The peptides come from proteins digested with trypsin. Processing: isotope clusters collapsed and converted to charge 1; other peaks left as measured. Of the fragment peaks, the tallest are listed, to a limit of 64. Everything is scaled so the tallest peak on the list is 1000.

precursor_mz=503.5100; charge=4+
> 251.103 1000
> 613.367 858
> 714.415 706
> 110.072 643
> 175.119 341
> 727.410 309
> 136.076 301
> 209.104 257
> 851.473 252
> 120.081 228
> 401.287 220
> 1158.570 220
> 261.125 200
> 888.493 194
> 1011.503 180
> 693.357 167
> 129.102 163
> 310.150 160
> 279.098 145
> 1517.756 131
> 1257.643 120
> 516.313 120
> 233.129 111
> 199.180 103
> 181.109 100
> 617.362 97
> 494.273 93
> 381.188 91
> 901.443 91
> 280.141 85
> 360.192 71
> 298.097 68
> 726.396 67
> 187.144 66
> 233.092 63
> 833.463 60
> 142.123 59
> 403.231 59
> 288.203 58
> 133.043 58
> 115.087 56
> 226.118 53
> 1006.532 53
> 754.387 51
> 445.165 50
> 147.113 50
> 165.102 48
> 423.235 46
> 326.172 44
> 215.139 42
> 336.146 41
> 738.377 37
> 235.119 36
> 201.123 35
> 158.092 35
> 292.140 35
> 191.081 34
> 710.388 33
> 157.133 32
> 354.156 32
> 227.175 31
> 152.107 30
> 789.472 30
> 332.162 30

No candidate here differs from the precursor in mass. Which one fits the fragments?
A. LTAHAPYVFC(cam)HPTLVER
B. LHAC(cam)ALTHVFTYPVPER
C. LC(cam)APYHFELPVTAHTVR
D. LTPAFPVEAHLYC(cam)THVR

A fits best. Matched ions (b and y): 14 for A, 1 for B, 1 for C and 2 for D.

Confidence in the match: firm
Fragment matches: immonium H 110.072, immonium F 120.081, immonium C(cam) 133.043, immonium Y 136.076, y1-NH3 158.092, y1 175.119, internal AH-CO 181.109, a2 187.144, internal AH 209.104, b2 215.139, internal PY-CO 233.129, internal HP 235.119, internal PY 261.125, internal AHA 280.141, internal TAH-H2O 292.140, internal C(cam)H 298.097, internal TAH 310.150, internal APY 332.162, internal PYV 360.192, internal TAHA 381.188, y3 403.231, b4 423.235, internal FC(cam)H 445.165, b5 494.273, y4 516.313, y5 617.362, y6 714.415, a7 726.396, b7 754.387, y7-H2O 833.463, y7 851.473, y8 1011.503, y9 1158.570, y10 1257.643, y12 1517.756